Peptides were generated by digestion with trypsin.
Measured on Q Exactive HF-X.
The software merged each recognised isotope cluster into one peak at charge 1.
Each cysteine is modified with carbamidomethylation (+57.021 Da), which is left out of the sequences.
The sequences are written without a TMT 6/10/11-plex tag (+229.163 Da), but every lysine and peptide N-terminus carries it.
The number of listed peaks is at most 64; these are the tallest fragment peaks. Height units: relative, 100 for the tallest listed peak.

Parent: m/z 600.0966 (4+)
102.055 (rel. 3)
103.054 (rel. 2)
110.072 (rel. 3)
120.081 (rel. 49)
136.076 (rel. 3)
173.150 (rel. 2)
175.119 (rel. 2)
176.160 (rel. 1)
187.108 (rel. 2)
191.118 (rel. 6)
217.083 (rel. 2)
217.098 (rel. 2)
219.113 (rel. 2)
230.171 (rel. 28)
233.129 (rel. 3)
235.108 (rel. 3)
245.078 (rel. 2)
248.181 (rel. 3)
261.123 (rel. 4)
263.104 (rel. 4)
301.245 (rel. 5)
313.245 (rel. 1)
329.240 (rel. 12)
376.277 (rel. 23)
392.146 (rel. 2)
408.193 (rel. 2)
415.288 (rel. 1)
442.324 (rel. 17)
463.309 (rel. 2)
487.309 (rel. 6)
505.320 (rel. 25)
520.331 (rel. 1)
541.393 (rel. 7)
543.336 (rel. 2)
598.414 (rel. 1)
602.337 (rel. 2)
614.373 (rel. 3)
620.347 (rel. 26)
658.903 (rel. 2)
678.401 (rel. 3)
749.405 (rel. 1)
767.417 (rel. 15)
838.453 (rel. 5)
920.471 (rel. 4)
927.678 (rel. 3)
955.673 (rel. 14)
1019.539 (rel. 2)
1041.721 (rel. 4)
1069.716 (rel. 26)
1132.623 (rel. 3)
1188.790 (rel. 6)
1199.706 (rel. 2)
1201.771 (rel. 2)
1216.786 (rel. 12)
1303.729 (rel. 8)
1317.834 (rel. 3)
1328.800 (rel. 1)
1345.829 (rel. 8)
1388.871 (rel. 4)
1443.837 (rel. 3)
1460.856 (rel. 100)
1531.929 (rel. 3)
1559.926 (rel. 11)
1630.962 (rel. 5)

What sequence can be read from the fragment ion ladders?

For the precursor at m/z 600.0966 in charge state 4+, the neutral mass is 2396.357 Da.

Start at 19.018 (water plus a proton) and follow the y series from the C-terminus:
y1 376.277: +357.259 = K(+229.16)
y2 505.320: +129.043 = E
y3 620.347: +115.027 = D
y4 767.417: +147.070 = F
y5 838.453: +71.036 = A
From: last y ion; to: whole peptide (MH+); difference: 1558.91 = an unresolved gap

b ladder, read from the N-terminal end, beginning with a proton (1.007):
b1 329.240: +328.233 = V with the terminal +229.16
b2 442.324: +113.084 = L/I
b3 541.393: +99.069 = V
b4 598.414: +57.021 = G
b5 955.673: +357.259 = K(+229.16)
b6 1069.716: +114.043 = N
b7 1216.786: +147.070 = F
b8 1345.829: +129.043 = E
b9 1460.856: +115.027 = D
b10 1559.926: +99.070 = V
b11 1630.962: +71.036 = A

matched_peptide = VLVGKNFEDVAFDEK; calculated_mass = 2396.356 Da. Caveat: nothing in these steps tells L from I.

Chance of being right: 0.99
Ion assignments: 102.06 [Imm-E]; 120.08 [Imm-F]; 191.12 [int(AF-28)]; 217.08 [int(ED-28)]; 219.11 [int(AF)]; 230.17 [cleaved tag]; 235.11 [int(FD-28)]; 245.08 [int(ED)]; 263.10 [int(FD)]; 301.25 [a1]; 329.24 [b1]; 376.28 [y1]; 392.15 [int(FED)]; 415.29 [int(GK)]; 442.32 [b2]; 487.31 [y2-18]; 505.32 [y2]; 541.39 [b3]; 598.41 [b4]; 602.34 [y3-18]; 620.35 [y3]; 749.41 [y4-18]; 767.42 [y4]; 838.45 [y5]; 927.68 [a5]; 955.67 [b5]; 1041.72 [a6]; 1069.72 [b6]; 1188.79 [a7]; 1216.79 [b7]; 1317.83 [a8]; 1328.80 [b8-17]; 1345.83 [b8]; 1443.84 [b9-17]; 1460.86 [b9]; 1531.93 [a10]; 1559.93 [b10]; 1630.96 [b11]